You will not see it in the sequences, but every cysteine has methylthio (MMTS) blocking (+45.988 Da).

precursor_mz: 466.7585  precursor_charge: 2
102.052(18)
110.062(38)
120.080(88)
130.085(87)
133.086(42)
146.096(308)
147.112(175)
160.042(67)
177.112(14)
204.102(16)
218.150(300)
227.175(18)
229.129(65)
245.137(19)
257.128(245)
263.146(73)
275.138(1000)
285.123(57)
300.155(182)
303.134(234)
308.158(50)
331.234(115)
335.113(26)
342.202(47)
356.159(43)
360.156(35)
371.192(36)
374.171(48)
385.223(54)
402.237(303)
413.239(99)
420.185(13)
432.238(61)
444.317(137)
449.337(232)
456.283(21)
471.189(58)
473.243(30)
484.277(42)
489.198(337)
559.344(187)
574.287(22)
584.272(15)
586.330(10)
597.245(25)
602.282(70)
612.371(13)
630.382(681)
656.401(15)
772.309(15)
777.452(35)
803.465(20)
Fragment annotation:
m/z 275.138: a2
m/z 630.382: y6
m/z 489.198: b4
m/z 218.150: y2
m/z 303.134: b2
m/z 559.344: y5
m/z 300.155: internal ADL
m/z 147.112: y1
m/z 444.317: y4
m/z 331.234: y3
m/z 413.239: internal ADLL
m/z 120.080: Imm-F
m/z 130.085: y1-NH3
m/z 602.282: b5
m/z 471.189: b4-H2O
m/z 285.123: b2-H2O
m/z 374.171: b3
m/z 342.202: internal DLL
m/z 356.159: b3-H2O
m/z 777.452: y7
m/z 574.287: a5
m/z 227.175: internal LL
m/z 584.272: b5-H2O
m/z 612.371: y6-H2O
Likeliest peptide: [+26.0157]-EFADLLAK
Estimated probability: 80%
Next best: another sequence or form (20%)
Measured neutral mass: 931.502 Da

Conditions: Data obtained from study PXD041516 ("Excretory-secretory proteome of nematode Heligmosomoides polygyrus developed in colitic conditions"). The sample was obtained from Heligmosomoides polygyrus bakeri. Sample conditions: material: excretory-secretory products; time: L4 stage (6 days post infection). enzyme=trypsin. Data acquired on LTQ Orbitrap Elite.